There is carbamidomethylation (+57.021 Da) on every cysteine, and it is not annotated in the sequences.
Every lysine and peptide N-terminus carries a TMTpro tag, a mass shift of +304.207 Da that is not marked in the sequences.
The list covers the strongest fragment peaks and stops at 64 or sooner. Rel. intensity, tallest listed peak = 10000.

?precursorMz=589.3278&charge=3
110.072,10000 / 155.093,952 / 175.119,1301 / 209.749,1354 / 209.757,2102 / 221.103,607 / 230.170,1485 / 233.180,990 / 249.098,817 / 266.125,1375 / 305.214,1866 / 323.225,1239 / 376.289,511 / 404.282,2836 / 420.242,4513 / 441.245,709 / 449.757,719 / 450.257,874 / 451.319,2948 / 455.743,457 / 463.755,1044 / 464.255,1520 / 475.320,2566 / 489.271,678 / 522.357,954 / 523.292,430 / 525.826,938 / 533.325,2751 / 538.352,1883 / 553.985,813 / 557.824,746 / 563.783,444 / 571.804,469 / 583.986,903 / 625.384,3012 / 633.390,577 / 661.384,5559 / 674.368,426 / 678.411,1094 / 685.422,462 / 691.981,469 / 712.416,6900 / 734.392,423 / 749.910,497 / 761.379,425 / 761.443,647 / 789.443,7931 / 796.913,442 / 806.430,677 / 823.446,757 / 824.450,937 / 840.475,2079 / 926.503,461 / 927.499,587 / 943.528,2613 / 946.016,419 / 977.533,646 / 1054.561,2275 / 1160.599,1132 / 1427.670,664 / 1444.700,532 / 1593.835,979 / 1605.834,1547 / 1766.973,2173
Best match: DIQQHQSSSK [99%]
Mods: only the fixed ones
Theoretical neutral mass: 1764.9616 Da
Precursor error: +0.0 ppm
Explained intensity: 57%
Bond coverage: 9 of 9
Protein's organism: Python bivittatus
Neutral mass: 1764.962 Da
Fragment ions: [(451.319, "y1"), (538.352, "y2"), (625.384, "y3"), (712.416, "y4"), (840.475, "y5"), (977.533, "y6"), (489.271, "y6^2"), (420.242, "b1"), (533.325, "b2"), (661.384, "b3"), (789.443, "b4"), (926.503, "b5"), (463.755, "b5^2"), (1054.561, "b6"), (823.446, "y5-NH3"), (633.390, "a3"), (761.443, "a4"), (266.125, "int. QH"), (110.072, "imm(H)"), (305.214, "cleaved tag")]

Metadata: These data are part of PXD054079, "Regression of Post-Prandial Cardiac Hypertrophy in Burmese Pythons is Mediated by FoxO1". The material is from Python bivittatus. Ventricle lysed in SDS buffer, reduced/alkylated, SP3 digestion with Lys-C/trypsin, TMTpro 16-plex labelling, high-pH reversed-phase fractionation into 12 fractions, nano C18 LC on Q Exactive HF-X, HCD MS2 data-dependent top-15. Sample details: material: heart ventricle tissue; mixed: pooled feeding timepoints (TMT multiplex). Digestion was done with trypsin. The mass spectrometer was Q Exactive HF-X. Where isotope peaks gave a fragment's charge, it was converted to its singly charged m/z.